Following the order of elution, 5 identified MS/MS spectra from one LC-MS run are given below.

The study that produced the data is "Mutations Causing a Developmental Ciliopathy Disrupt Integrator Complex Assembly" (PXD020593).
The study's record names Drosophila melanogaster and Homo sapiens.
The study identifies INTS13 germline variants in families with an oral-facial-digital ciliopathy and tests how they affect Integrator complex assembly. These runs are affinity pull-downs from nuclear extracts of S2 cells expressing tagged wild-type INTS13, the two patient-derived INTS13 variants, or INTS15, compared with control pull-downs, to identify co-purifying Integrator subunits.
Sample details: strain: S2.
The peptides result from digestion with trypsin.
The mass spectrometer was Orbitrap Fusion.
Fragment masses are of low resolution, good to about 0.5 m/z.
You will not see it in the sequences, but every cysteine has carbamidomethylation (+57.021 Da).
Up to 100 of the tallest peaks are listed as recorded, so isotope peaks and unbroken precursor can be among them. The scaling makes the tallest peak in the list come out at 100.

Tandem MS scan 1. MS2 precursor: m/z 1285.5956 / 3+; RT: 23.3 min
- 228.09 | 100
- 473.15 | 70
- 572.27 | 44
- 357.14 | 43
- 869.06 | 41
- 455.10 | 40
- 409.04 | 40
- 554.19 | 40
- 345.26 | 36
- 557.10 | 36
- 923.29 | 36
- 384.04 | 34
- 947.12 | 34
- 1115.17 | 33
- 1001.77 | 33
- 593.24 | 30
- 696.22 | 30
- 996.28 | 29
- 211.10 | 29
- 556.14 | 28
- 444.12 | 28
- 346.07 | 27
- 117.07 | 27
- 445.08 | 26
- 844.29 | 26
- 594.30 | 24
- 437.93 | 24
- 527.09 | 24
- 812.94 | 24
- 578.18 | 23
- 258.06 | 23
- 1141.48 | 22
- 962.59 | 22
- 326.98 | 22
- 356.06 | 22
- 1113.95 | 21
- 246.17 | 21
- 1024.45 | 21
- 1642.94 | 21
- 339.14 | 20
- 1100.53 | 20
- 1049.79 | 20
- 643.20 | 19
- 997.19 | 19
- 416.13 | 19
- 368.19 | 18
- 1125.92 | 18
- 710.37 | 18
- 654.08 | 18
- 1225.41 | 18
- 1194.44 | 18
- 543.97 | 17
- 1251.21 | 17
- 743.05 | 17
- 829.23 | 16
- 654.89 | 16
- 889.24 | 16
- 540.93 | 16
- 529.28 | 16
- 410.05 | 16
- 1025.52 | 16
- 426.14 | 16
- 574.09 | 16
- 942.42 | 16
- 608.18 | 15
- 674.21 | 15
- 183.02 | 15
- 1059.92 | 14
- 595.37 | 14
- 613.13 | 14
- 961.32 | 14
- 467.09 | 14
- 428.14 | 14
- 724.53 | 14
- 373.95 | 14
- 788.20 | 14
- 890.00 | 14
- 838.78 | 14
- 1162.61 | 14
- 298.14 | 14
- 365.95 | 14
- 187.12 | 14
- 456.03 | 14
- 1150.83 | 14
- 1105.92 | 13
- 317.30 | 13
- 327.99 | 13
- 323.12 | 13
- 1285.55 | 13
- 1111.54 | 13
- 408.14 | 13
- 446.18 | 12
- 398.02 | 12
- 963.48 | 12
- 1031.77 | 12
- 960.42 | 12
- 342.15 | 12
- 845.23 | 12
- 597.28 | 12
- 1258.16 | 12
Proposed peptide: VQSSAVTSSMFVENSTTSSSVITSSSHTTTNDAIM[Oxidation]SR isolated at M+1
ID confidence: 90%
Order not fixed by the main ion series: V1-Q2, S3-A5, T7-E13, N14-S19, S20-I22, T23-T28, T30-D32, A33-I34, M35-R37
Annotated peaks: 409.04 y3, 593.24 y5, 923.29 y8, 1024.45 y9, 812.94 y15 2+, 962.59 y18 2+, 1251.21 y24 2+, 228.09 b2, 473.15 b5, 572.27 b6, 1115.17 b22 2+, 384.04 b4-H2O, 455.10 b5-H2O, 554.19 b6-H2O, 960.42 b10-H2O, 961.32 b10-NH3, 456.03 b5-H2O isotope, 1025.52 y9 isotope

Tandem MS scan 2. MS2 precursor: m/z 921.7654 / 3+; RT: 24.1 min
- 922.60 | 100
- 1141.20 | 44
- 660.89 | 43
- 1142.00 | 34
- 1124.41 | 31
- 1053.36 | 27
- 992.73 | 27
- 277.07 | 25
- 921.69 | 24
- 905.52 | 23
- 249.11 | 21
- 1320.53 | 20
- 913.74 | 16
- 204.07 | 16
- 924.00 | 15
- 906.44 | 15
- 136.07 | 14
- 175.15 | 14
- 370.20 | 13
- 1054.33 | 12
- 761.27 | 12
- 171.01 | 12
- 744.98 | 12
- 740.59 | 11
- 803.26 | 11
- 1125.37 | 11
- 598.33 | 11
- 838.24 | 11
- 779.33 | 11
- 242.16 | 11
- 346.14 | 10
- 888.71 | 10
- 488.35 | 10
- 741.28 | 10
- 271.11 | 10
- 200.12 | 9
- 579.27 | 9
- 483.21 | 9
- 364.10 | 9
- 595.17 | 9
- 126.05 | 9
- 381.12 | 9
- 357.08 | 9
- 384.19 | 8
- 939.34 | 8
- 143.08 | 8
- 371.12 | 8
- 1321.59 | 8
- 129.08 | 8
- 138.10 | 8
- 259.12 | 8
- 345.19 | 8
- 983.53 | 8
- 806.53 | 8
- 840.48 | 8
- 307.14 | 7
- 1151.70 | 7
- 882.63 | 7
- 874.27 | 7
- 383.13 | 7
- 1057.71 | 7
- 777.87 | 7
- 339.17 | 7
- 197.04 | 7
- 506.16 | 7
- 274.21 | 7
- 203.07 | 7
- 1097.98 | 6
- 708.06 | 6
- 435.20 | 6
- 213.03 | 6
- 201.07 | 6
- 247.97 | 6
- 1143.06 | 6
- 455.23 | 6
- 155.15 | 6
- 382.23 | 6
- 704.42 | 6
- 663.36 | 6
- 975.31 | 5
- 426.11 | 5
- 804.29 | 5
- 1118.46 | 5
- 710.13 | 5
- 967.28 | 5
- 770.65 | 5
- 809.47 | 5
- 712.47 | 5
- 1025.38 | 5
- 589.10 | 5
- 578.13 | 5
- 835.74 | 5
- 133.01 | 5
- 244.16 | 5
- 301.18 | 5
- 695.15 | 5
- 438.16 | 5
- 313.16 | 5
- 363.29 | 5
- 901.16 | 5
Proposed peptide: VAAQIPTVHYEFPN[Deamidated]GYHQDFGSER
ID confidence: 95%
Precursor mass error: +0.7 ppm
Order not fixed by the main ion series: V1-A2, P6-V8, Y10-E11, P13-Y16, F20-E23
Annotated peaks: 175.15 y1, 595.17 y5, 710.13 y6, 838.24 y7, 975.31 y8, 488.35 y8 2+, 704.42 y12 2+, 777.87 y13 2+, 924.00 y15 2+, 992.73 y16 2+, 1141.20 y19 2+, 171.01 b2, 242.16 b3, 370.20 b4, 483.21 b5, 663.36 b7-H2O, 143.08 a2, 136.07 Y immonium

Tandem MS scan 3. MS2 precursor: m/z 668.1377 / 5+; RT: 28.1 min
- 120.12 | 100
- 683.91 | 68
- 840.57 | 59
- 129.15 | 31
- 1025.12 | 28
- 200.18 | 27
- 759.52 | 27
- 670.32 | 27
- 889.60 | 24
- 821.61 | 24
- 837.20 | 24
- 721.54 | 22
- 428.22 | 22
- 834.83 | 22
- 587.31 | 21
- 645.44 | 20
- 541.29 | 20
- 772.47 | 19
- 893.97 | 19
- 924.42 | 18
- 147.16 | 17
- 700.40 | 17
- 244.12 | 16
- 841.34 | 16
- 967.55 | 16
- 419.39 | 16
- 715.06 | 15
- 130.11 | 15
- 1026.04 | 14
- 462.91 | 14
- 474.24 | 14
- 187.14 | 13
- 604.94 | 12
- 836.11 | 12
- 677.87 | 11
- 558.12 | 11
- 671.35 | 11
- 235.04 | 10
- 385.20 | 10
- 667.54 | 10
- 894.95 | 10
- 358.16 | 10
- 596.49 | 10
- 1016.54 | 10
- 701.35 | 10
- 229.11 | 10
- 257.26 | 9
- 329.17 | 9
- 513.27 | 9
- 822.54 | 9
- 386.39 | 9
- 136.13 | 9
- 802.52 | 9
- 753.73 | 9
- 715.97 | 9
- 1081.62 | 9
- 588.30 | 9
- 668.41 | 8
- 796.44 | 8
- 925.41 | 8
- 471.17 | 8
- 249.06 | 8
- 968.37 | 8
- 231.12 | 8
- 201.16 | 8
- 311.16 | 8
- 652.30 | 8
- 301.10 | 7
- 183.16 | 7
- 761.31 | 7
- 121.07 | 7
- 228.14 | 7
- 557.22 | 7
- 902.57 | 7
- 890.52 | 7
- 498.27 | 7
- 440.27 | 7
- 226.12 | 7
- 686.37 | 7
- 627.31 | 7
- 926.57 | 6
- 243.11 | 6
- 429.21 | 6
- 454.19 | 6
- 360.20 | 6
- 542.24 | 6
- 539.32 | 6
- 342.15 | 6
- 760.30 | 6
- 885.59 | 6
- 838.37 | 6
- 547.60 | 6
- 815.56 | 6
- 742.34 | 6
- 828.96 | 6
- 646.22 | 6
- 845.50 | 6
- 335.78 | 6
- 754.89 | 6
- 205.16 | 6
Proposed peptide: AKEVIEFGGENIDFDKDGYNGLSHLINNVK isolated at M+1
ID confidence: 95%
Order not fixed by the main ion series: A1-K2, G8-N11, D15-K16, D17-G18, N20-L22, N28-V29
Annotated peaks: 147.16 y1, 360.20 y3, 474.24 y4, 587.31 y5, 700.40 y6, 419.39 y7 2+, 924.42 y8, 462.91 y8 2+, 604.94 y11 2+, 686.37 y12 2+, 772.47 y14 2+, 893.97 y16 2+, 967.55 y17 2+, 1025.12 y18 2+, 683.91 y18 3+, 1081.62 y19 2+, 840.57 y23 3+, 200.18 b2, 329.17 b3, 428.22 b4, 541.29 b5, 670.32 b6, 335.78 b6 2+, 129.15 y1-H2O, 228.14 y2-H2O, 229.11 y2-NH3, 342.15 y3-H2O, 183.16 b2-NH3, 311.16 b3-H2O, 652.30 b6-H2O, 301.10 a3, 513.27 a5, 120.12 F immonium, 136.13 Y immonium, 429.21 b4 isotope, 542.24 b5 isotope, 588.30 y5 isotope, 671.35 b6 isotope, 701.35 y6 isotope, 925.41 y8 isotope

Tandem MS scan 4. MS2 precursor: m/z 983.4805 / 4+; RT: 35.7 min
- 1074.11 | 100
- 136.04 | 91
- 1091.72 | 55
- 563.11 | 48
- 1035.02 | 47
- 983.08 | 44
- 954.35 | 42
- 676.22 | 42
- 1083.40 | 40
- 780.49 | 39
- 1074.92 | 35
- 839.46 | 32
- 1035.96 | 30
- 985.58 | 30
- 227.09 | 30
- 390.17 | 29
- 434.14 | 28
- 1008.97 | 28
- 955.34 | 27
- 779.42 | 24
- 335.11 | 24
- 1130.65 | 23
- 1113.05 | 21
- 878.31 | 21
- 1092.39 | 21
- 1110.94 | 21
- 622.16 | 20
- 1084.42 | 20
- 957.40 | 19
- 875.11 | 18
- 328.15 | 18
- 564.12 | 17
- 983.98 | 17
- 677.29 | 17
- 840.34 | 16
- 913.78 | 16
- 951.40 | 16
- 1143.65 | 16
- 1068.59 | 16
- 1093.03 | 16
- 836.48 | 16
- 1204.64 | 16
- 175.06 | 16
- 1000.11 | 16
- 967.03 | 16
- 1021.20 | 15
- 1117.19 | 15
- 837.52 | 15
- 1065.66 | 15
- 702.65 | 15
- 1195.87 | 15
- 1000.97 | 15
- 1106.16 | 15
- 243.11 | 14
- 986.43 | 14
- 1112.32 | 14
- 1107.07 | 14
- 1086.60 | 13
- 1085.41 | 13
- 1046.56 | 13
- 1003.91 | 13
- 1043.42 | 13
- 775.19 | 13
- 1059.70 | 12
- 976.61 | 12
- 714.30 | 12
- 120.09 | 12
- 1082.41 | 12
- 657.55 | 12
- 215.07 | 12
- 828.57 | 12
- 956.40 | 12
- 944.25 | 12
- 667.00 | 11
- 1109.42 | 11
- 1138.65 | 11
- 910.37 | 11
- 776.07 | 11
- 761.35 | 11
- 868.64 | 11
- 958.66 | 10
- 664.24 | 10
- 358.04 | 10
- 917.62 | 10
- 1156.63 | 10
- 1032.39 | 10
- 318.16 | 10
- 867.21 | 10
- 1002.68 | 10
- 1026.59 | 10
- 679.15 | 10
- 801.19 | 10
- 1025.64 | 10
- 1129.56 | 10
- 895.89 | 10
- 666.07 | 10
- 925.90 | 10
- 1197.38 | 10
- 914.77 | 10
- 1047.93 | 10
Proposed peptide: LKGPEHIINTADLFEM[Oxidation]SGVIPEYYLEDYLEVCR isolated at M+1
ID confidence: 98%
Order not fixed by the main ion series: L1-G18, P21-E22, Y23-L25
Annotated peaks: 175.06 y1, 335.11 y2, 434.14 y3, 563.11 y4, 676.22 y5, 839.46 y6, 954.35 y7, 1083.40 y8, 985.58 b18 2+, 1035.02 b19 2+, 1091.72 b20 2+, 1204.64 b22 2+, 1156.63 b11-H2O, 120.09 F immonium, 136.04 Y immonium, 564.12 y4 isotope, 677.29 y5 isotope, 840.34 y6 isotope, 955.34 y7 isotope, 1084.42 y8 isotope

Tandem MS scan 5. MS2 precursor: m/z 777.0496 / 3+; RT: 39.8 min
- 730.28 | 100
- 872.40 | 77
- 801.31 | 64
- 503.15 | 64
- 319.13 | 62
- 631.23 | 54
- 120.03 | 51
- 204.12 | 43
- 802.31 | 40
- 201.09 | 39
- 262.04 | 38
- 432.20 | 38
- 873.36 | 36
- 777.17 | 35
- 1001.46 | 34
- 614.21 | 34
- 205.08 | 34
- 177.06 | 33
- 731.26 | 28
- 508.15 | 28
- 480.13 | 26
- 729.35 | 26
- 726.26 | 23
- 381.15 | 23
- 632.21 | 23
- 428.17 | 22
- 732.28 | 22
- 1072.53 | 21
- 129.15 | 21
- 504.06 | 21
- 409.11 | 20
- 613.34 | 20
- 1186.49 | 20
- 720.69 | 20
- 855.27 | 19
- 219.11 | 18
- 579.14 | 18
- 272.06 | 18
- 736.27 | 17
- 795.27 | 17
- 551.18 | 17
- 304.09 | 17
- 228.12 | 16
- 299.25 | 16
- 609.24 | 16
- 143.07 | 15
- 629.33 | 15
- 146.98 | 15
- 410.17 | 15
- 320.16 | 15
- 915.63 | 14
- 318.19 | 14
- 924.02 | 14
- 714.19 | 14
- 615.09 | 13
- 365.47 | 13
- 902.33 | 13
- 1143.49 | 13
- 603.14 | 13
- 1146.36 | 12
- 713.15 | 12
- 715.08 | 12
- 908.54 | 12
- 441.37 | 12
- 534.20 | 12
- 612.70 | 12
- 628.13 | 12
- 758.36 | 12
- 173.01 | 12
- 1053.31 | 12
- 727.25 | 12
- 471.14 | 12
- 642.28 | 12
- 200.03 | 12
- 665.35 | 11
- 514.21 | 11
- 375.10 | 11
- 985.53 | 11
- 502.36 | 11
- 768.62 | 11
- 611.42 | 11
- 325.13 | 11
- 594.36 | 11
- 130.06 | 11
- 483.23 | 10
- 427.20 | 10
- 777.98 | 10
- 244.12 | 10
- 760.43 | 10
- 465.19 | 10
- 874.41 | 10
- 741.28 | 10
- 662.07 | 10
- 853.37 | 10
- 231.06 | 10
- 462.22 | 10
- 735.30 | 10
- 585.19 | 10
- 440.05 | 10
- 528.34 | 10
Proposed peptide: GFGFVAFETTEAAEAAVQALN[Deamidated]GK
ID confidence: 98%
Precursor mass error: -0.2 ppm
Order not fixed by the main ion series: G1-G3, T9-E11
Annotated peaks: 146.98 y1, 204.12 y2, 319.13 y3, 432.20 y4, 503.15 y5, 631.23 y6, 730.28 y7, 801.31 y8, 872.40 y9, 1001.46 y10, 1072.53 y11, 1143.49 y12, 262.04 b3, 409.11 b4, 508.15 b5, 579.14 b6, 726.26 b7, 855.27 b8, 1186.49 b11, 629.33 b12 2+, 614.21 y6-NH3, 177.06 a2, 381.15 a4, 551.18 a6, 120.03 F immonium, 504.06 y5 isotope, 615.09 y6-NH3 isotope, 632.21 y6 isotope, 727.25 b7 isotope, 731.26 y7 isotope, 873.36 y9 isotope